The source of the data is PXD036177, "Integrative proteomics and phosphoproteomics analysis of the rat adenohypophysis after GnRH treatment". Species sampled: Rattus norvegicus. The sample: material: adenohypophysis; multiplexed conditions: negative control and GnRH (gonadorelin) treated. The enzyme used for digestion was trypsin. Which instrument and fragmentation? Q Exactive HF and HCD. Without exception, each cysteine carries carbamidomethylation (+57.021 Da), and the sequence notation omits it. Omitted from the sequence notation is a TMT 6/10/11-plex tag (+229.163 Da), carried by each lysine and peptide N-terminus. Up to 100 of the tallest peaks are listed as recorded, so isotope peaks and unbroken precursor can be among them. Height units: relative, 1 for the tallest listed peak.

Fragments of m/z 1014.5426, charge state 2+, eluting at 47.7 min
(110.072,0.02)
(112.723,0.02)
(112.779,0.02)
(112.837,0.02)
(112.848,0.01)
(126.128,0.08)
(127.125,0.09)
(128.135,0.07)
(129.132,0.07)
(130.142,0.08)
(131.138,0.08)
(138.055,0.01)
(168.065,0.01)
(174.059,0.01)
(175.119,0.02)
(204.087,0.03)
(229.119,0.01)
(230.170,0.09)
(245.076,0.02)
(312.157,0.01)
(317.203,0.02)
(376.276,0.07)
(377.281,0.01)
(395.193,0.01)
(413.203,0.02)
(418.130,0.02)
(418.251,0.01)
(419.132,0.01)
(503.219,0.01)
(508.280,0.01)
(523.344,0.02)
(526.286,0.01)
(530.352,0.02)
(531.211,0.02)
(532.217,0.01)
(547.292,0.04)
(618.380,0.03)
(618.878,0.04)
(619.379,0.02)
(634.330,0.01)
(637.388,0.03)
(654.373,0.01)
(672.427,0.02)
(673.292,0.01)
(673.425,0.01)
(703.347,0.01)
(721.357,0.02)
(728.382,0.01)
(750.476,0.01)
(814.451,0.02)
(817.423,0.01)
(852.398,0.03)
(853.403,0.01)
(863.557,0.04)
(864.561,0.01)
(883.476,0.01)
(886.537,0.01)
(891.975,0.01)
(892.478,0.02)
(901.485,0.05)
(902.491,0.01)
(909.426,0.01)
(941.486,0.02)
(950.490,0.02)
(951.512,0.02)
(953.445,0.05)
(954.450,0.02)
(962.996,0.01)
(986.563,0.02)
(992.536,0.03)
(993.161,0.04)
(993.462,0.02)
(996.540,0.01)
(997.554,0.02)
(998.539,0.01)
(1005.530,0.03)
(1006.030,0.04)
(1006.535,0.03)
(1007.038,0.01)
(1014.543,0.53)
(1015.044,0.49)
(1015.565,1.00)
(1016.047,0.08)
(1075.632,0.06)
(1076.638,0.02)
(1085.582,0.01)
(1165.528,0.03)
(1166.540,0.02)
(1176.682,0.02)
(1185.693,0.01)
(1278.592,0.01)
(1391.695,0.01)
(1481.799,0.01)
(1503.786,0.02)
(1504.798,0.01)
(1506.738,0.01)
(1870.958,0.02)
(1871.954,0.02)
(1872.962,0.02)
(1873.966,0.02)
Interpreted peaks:
- y1 +K, 376.276
- y2 +F, 523.344
- y3 +N, 637.388
- y4 +L, 750.476
- y5 +L, 863.557
- y7 +PD, 1075.632
- y8 +T, 1176.682
- y9++ +M, 654.373
- y11 +SS, 1481.799
- b1 +S, 317.203
- b2 +T, 418.251
- b3 +E, 547.292
- b4 +S, 634.330
- b5 +S, 721.357
- b6 +M, 852.398
- b7 +T, 953.445
- b9 +PD, 1165.528
- b11 +LL, 1391.695
- y3-H2O, 619.379
- b5-H2O, 703.347
- precursor-H2O++, 1005.530
- precursor++, 1014.543
- intact tag, 230.170
- reporter ion, 126.128
- reporter ion, 127.125
- reporter ion, 128.135
- reporter ion, 129.132
- reporter ion, 130.142
- reporter ion, 131.138
- y1 13C, 377.281
- b6 13C, 853.403
- y5 13C, 864.561
- b7 13C, 954.450
- precursor-H2O++ 13C, 1006.030
- precursor-H2O++ 13C2, 1006.535
- precursor-H2O++ 13C3, 1007.038
- precursor++ 13C, 1015.044
- y7 13C, 1076.638
- b9 13C, 1166.540
Ranking:
1. STESSMTPDLLNFK, probability 99%
Monoisotopic mass: 2027.0651 Da
Bond coverage: 12 of 13
Measured neutral mass: 2027.071 Da
Stretches of unproven order: P8-D9